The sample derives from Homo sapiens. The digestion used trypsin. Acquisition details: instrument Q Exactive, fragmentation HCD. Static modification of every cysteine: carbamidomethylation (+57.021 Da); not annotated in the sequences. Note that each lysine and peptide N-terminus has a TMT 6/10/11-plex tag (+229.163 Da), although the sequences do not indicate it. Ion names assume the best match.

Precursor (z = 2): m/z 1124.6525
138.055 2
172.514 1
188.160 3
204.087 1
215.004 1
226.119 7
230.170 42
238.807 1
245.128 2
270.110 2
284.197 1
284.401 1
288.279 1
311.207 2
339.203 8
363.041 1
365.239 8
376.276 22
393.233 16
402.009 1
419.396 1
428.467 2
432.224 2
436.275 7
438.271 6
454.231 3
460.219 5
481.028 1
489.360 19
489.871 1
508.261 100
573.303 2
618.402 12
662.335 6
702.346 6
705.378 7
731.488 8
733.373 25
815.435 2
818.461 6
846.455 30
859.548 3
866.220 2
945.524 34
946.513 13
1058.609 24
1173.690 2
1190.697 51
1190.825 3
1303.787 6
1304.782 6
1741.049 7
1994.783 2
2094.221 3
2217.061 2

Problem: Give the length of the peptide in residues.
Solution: It has 17 residues.

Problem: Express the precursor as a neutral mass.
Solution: In daltons, 2247.290, from (m/z − 1.00728) × 2.

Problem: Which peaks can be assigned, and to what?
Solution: {"y1": 376.276, "y2": 489.360, "y3": 618.402, "y4": 731.488, "y6": 859.548, "y9": 1190.697, "y10": 1303.787, "y15": 1741.049, "b1": 393.233, "b2": 508.261, "b4": 662.335, "b5": 733.373, "b6": 846.455, "b7": 945.524, "b8": 1058.609, "a1": 365.239, "a5": 705.378, "a6": 818.461, "int. PGA": 226.119, "int. PF": 245.128, "int. DPG": 270.110, "int. ALV": 284.197, "int. PGAL": 339.203, "int. PGALV": 438.271, "int. PFSGA": 460.219, "int. PFSGAL": 573.303, "cleaved tag": 230.170, "y10 isotope": 1304.782}

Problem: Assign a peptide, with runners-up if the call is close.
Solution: YDPGALVIPFSGALELK - 99%